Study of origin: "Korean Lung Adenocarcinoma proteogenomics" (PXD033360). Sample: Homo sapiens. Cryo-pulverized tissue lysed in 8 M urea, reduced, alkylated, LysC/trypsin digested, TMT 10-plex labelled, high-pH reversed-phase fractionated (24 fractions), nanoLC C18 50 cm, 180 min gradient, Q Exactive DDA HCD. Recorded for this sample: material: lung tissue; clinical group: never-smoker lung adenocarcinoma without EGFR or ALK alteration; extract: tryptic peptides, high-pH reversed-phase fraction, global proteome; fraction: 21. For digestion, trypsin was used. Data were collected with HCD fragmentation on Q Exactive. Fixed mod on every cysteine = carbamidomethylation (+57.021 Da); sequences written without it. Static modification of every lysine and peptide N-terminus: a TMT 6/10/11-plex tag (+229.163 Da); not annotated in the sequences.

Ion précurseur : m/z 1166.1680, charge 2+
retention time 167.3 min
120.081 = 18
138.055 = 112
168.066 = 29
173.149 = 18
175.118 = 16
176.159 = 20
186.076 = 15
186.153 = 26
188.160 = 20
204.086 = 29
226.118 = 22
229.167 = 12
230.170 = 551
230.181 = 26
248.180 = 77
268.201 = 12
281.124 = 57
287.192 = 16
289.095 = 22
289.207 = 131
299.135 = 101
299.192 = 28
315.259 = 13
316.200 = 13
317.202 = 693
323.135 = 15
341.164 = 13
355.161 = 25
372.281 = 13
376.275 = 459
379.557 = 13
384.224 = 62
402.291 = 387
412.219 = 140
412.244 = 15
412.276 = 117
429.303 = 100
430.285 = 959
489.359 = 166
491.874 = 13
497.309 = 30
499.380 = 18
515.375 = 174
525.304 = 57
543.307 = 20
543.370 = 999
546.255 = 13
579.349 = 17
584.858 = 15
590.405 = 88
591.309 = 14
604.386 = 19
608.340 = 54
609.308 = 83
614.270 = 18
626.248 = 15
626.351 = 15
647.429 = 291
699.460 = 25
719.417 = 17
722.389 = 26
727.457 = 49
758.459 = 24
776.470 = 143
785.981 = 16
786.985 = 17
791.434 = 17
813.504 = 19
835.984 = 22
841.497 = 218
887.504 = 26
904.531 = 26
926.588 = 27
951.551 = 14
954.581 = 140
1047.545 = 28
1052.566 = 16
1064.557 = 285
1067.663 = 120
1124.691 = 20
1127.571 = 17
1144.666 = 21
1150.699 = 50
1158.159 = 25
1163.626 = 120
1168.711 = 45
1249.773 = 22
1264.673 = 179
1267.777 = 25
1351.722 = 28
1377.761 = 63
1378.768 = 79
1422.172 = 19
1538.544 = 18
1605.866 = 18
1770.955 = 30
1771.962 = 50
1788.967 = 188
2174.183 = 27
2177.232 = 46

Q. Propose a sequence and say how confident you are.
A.
- SILPSNLLTVCQEGTLK, firm, 99%

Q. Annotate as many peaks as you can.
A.
  230.170 whole tag
  281.124 int. PSN-H2O
  289.095 int. CQ
  289.207 a1
  299.135 int. PSN
  317.202 b1
  376.275 y1
  402.291 a2
  412.219 int. LPSN
  412.276 b2-H2O
  430.285 b2
  489.359 y2
  515.375 a3
  525.304 int. PSNLL
  543.370 b3
  590.405 y3
  626.351 int. PSNLLT
  647.429 y4
  699.460 a5
  727.457 b5
  758.459 y5-H2O
  776.470 y5
  813.504 a6
  841.497 b6
  887.504 y6-NH3
  904.531 y6
  926.588 a7
  954.581 b7
  1064.557 y7
  1067.663 b8
  1150.699 b9-H2O
  1163.626 y8
  1168.711 b9
  1249.773 b10-H2O
  1264.673 y9
  1267.777 b10
  1377.761 y10
  1378.768 y10 isotope
  1770.955 y14-H2O
  1771.962 y14-H2O isotope
  1788.967 y14

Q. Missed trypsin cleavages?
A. The peptide contains none.